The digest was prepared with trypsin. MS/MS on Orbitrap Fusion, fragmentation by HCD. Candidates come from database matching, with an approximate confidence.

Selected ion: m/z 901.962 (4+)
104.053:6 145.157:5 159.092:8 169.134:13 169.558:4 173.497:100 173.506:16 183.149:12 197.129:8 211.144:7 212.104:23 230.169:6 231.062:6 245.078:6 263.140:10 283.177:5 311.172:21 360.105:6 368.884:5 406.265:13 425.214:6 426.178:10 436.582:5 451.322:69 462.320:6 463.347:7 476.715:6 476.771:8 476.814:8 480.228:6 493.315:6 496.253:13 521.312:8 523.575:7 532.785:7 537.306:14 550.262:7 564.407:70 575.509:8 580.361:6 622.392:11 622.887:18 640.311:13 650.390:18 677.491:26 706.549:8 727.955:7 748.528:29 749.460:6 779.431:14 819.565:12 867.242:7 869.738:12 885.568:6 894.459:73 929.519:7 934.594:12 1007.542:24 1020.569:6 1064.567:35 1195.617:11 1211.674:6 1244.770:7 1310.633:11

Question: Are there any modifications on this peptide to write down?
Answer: Yes, it has a TMTpro tag on the N-terminus and a TMTpro tag on K28.

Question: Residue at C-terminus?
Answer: The residue is lysine (K).

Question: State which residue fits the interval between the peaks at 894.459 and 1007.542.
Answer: The peaks are 113.083 apart, matching leucine or isoleucine (L/I) with residue mass 113.084.

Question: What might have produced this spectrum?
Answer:
  [+304.2071]-TMLEDLGMDNEGDDDPVPLPNVNAAILK[+304.2071]: very high

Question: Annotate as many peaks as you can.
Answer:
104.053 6 M immonium
145.157 5 unassigned
159.092 8 unassigned
169.134 13 int(PV-CO)
169.558 4 unassigned
173.497 100 unassigned
173.506 16 unassigned
183.149 12 int(PL-CO)
197.129 8 int(PV)
211.144 7 int(PL)
212.104 23 int(PN)
230.169 6 unassigned
231.062 6 int(DD)
245.078 6 int(ED)
263.140 10 unassigned
283.177 5 unassigned
311.172 21 int(PNV)
360.105 6 unassigned
368.884 5 unassigned
406.265 13 b1
425.214 6 int(PNVN)
426.178 10 unassigned
436.582 5 unassigned
451.322 69 y1
462.320 6 unassigned
463.347 7 unassigned
476.715 6 unassigned
476.771 8 unassigned
476.814 8 unassigned
480.228 6 unassigned
493.315 6 unassigned
496.253 13 int(PNVNA)
521.312 8 int(PLPNV)
523.575 7 unassigned
532.785 7 unassigned
537.306 14 b2
550.262 7 unassigned
564.407 70 y2
575.509 8 unassigned
580.361 6 unassigned
622.392 11 y9²⁺
622.887 18 unassigned
640.311 13 unassigned
650.390 18 b3
677.491 26 y3
706.549 8 unassigned
727.955 7 unassigned
748.528 29 y4
749.460 6 unassigned
779.431 14 b4
819.565 12 y5
867.242 7 unassigned
869.738 12 unassigned
885.568 6 unassigned
894.459 73 b5
929.519 7 unassigned
934.594 12 unassigned
1007.542 24 b6
1020.569 6 unassigned
1064.567 35 b7
1195.617 11 b8
1211.674 6 unassigned
1244.770 7 unassigned
1310.633 11 b9